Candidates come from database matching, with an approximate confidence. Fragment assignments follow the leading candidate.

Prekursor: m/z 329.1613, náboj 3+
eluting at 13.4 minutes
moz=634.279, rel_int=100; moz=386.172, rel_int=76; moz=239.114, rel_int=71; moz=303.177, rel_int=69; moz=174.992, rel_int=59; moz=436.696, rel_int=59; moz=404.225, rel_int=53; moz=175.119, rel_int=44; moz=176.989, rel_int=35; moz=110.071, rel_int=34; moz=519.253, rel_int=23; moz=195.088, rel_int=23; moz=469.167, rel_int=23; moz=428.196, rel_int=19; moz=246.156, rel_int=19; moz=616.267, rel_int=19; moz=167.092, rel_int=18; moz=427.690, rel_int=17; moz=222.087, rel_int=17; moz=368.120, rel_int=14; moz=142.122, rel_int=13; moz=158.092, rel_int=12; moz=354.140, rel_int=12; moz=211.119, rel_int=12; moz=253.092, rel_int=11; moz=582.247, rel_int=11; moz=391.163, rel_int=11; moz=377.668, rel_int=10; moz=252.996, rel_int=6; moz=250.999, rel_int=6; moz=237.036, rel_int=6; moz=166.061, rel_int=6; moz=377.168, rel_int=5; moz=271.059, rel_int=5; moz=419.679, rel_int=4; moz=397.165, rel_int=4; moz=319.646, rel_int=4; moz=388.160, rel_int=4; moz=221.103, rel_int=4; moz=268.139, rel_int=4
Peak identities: 175.12 is y1 +R, 246.16 is y2 +A, 303.18 is y3 +G, 404.23 is y4 +T, 519.25 is y5 +D, 634.28 is y6 +D, 386.17 is y7++ +H, 436.70 is y8++ +T, 582.25 is b5, 158.09 is y1-NH3, 616.27 is y6-H2O, 377.17 is y7-H2O++, 427.69 is y8-H2O++, 211.12 is internal-TH-CO, 221.10 is internal-TH-H2O, 239.11 is internal-TH, 253.09 is internal-HD, 354.14 is internal-THD, 368.12 is internal-HDD, 469.17 is internal-THDD, 110.07 is Imm-H, 428.20 is y8-H2O++ M+1
Candidate: LTHDDTGAR
Match confidence: near certain, 99%
Mass error: -0.4 ppm
Intensity explained: 75%
Cleavages seen: 8 of 8
Source protein: Presequence protease, mitochondrial (PITRM1, Q5JRX3)
Species: Homo sapiens
Residues whose order the peaks leave open: none

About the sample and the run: The sample is from Homo sapiens. Recorded for this sample: material: colorectal tissue, microdissected cells (FFPE); clinical group: adenoma. Digestion enzyme: trypsin. The fragmentation method was HCD.